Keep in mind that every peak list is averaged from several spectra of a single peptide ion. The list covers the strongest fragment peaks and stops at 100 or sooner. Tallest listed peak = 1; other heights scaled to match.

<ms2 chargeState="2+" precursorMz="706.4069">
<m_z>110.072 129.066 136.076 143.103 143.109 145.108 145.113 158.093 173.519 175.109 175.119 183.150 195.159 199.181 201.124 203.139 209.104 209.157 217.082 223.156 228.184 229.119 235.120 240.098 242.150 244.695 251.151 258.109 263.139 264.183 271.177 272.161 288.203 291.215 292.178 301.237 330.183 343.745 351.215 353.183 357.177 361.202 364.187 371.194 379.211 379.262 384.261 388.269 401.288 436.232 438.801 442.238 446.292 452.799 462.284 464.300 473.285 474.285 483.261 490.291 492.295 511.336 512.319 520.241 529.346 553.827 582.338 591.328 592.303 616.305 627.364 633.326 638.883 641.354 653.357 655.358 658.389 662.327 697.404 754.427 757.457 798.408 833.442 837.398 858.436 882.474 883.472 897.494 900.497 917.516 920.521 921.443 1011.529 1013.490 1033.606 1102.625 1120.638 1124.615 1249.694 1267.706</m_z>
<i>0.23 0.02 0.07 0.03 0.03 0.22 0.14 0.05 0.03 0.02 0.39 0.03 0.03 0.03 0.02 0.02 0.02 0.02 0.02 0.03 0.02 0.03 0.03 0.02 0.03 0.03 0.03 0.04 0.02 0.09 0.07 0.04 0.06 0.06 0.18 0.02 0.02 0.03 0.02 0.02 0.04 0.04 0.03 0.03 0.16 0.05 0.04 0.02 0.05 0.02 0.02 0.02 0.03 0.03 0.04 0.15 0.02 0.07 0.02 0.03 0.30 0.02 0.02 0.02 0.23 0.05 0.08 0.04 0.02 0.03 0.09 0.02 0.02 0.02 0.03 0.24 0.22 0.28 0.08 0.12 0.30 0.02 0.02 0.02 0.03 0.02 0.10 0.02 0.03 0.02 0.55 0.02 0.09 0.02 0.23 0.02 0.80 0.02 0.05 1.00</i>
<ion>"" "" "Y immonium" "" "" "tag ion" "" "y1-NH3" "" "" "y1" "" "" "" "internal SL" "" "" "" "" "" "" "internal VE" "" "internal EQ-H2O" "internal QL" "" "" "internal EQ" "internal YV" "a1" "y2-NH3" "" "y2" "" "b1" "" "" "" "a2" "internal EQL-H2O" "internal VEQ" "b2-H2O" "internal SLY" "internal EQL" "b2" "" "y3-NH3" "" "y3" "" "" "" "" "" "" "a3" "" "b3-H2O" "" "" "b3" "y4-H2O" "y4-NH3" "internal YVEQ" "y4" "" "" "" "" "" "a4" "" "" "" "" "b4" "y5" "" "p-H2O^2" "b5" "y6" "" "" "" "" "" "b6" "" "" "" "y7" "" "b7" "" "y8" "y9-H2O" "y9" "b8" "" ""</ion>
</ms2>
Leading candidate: [+144.1021]-FSLYVEQLIR, secure
Modifications: an iTRAQ 4-plex tag on the N-terminus
Share of listed intensity explained: 63%
Cleavages seen: 9 of 9

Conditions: Organism of origin: Plasmodium falciparum. The fragments were produced by HCD.